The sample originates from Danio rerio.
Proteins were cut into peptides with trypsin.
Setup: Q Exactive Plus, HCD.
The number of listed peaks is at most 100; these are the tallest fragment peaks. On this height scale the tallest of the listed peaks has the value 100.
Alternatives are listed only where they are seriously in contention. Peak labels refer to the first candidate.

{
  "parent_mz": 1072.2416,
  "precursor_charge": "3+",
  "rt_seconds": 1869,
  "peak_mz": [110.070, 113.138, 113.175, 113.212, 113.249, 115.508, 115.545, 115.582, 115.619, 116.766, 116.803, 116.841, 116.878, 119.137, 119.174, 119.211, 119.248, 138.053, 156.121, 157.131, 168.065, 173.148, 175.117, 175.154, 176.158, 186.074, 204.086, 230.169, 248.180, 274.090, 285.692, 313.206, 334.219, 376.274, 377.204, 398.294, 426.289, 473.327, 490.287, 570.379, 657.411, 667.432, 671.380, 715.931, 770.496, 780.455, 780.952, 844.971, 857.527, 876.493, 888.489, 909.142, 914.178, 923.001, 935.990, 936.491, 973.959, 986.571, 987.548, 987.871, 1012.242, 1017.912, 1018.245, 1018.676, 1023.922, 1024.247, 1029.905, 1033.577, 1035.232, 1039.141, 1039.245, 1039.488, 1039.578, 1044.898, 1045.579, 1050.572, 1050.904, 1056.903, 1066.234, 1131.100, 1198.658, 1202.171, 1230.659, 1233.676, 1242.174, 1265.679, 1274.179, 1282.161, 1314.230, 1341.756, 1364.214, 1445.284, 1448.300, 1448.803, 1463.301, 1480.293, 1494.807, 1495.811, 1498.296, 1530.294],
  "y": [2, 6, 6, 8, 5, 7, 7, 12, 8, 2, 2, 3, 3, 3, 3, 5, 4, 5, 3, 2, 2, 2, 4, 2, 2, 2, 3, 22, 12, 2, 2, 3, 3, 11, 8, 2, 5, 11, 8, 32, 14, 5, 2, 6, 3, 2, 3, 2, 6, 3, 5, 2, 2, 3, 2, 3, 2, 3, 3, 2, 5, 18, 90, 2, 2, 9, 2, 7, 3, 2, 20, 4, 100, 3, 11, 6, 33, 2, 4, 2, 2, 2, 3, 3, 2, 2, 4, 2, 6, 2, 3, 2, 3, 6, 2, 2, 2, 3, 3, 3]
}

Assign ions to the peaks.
[(376.274, "y1"), (473.327, "y2"), (570.379, "y3"), (285.692, "y3(2+)"), (657.411, "y4"), (770.496, "y5"), (857.527, "y6"), (986.571, "y7"), (715.931, "y9(2+)"), (780.455, "y10(2+)"), (844.971, "y11(2+)"), (888.489, "y12(2+)"), (909.142, "y18(3+)"), (377.204, "b1"), (490.287, "b2"), (923.001, "y13-H3PO4(2+)"), (1314.230, "y18-H3PO4(2+)"), (426.289, "b2-CH4SO"), (1341.756, "b8-H3PO4"), (671.380, "b8-H3PO4(2+)"), (1230.659, "b16-H3PO4(2+)"), (1274.179, "b17-H3PO4(2+)"), (1039.578, "precursor-H3PO4(3+)"), (1050.904, "precursor-CH4SO(3+)"), (1066.234, "precursor-H2O(3+)"), (230.169, "intact tag"), (780.952, "y10(2+) M+1")]

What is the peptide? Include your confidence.
(+229.16)-M(+15.99)LPQAK(+229.16)ES(+79.97)SEESK(+229.16)ESISPPK(+229.16) (0.95)